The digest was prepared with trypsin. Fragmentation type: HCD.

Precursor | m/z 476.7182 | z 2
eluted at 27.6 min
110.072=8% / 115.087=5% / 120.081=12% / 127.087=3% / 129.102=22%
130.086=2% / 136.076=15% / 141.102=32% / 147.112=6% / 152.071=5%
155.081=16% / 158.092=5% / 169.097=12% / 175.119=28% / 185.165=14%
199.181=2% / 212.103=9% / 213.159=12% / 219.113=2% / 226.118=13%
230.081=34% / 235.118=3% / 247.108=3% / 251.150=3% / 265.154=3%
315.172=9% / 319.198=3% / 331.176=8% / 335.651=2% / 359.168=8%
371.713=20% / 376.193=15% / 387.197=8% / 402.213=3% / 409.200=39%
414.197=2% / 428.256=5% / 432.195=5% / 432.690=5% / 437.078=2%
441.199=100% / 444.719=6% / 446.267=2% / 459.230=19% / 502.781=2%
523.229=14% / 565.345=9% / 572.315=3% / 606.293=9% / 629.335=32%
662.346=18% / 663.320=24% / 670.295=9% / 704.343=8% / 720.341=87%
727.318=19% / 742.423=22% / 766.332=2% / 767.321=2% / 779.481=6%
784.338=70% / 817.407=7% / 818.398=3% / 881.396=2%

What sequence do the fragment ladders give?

Charge 2+ and m/z 476.7182 put the neutral mass of the precursor at 951.422 Da.

Reading the y ions from the C-terminus, with water plus a proton (19.018) as the start:
y1 175.119: +156.101 = R
y3 376.193: +201.074 = a gap that fits N + S (order open)
y4 523.229: +147.036 = M(+15.99)
y5 670.295: +147.066 = F
y6 727.318: +57.023 = G
y7 784.338: +57.020 = G
y8 881.396: +97.058 = P
Remainder from the last y ion to MH+: 71.03 = A

From a start of one proton (1.007), the b ions read from the N-terminal end:
b2 169.097: +168.090 = a gap that fits A + P (order open)
b3 226.118: +57.021 = G

Reading, N- to C-terminus: APGGFM[Oxidation]{201.074}R (unresolved stretches are given as masses).

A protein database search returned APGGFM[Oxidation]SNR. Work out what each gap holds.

201.074 = SN (calculated 201.075)
Whole peptide: calculated 951.423 Da, measured 951.422.

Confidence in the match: confident, 99%
Identified fragments:
mz,ion
441.199,y8 2+
720.341,y7-CH4SO
784.338,y7
409.200,y8-CH4SO 2+
141.102,a2
175.119,y1
663.320,y6-CH4SO
459.230,y4-CH4SO
727.318,y6
155.081,internal PG
376.193,y3
523.229,y4
226.118,b3
120.081,imm. F
169.097,b2
212.103,internal PGG
670.295,y5
359.168,y3-NH3
444.719,parent-CH4SO 2+
158.092,y1-NH3
432.690,y8-NH3 2+
432.195,y8-H2O 2+
127.087,internal PG-CO
335.651,y5 2+
881.396,y8
766.332,y7-H2O